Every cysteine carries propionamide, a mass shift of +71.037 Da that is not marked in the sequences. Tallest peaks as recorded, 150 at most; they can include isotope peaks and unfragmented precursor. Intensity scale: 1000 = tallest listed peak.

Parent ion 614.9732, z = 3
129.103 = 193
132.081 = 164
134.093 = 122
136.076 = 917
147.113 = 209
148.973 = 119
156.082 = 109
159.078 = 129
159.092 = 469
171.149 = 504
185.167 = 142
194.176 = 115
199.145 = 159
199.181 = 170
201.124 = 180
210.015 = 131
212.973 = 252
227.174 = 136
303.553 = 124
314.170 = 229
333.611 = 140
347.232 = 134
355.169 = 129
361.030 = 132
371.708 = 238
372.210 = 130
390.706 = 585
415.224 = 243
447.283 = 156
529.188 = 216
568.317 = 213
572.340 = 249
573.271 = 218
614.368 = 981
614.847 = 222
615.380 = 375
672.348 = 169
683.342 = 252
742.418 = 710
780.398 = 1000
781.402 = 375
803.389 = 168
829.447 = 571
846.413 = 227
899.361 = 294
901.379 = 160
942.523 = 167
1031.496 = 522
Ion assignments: 129.103 = y1-H2O, 147.113 = y1, 159.078 = b2, 371.708 = y6(2+), 372.210 = y6(2+) iso1, 415.224 = y7(2+), 529.188 = int. PNSDD, 742.418 = y6, 829.447 = y7, 901.379 = b9, 942.523 = y8
Top candidate: ASPNSDDTILSPQELQK
Posterior probability: 90%
Mods: none
Mass error: -1.6 ppm
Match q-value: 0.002
Species: Bos taurus
Neutral mass: 1841.898 Da

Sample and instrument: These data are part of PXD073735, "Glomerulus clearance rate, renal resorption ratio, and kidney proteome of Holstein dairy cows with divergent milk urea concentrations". The sample was sourced from Bos taurus. Proteolysis was carried out with trypsin. Spectrometer: Q Exactive HF.